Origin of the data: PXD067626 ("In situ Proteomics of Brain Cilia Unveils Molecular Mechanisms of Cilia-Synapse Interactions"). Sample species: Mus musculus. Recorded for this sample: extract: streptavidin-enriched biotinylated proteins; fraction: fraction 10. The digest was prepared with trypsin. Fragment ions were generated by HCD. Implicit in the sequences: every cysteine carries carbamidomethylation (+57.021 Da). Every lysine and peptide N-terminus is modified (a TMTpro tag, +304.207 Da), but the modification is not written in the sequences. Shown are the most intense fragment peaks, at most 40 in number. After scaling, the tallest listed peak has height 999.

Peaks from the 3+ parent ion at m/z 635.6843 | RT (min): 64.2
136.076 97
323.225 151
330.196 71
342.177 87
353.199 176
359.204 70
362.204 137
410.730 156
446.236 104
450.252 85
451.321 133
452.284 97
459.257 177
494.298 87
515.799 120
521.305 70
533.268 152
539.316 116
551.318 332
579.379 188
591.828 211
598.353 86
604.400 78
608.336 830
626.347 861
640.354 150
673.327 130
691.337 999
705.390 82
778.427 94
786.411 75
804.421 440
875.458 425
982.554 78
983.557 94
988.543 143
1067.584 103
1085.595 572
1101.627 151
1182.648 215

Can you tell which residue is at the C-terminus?
Arginine, symbol R.

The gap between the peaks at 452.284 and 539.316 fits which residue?
Peak-to-peak difference 87.032; matches serine (S), residue mass 87.032.

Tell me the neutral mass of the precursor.
1904.031 Da [(m/z − 1.00728) × 3].

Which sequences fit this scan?
- FSSPPPLAIGTSSPSR | firm, 99%

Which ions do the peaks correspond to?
{"y3-NH3": 342.177, "y3": 359.204, "y4": 446.236, "b1": 452.284, "b2-H2O": 521.305, "y5": 533.268, "b2": 539.316, "y12++": 591.828, "a3": 598.353, "b3-H2O": 608.336, "b3": 626.347, "y13++": 640.354, "y7-H2O": 673.327, "y7": 691.337, "b4-H2O": 705.390, "y8-H2O": 786.411, "y8": 804.421, "y9": 875.458, "y10": 988.543, "y11-H2O": 1067.584, "y11": 1085.595, "b8": 1101.627, "y12": 1182.648}

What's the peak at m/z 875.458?
m/z 875.458 is labelled y9, which refers to the last 9 residues (AIGTSSPSR), charge 1+.

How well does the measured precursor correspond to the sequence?
With a calculated m/z of 635.6849, the error comes to -0.9 ppm.

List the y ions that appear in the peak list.
y3, y4, y5, y7, y8, y9, y10, y11, y12 and y13.

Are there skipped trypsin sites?
No missed cleavages.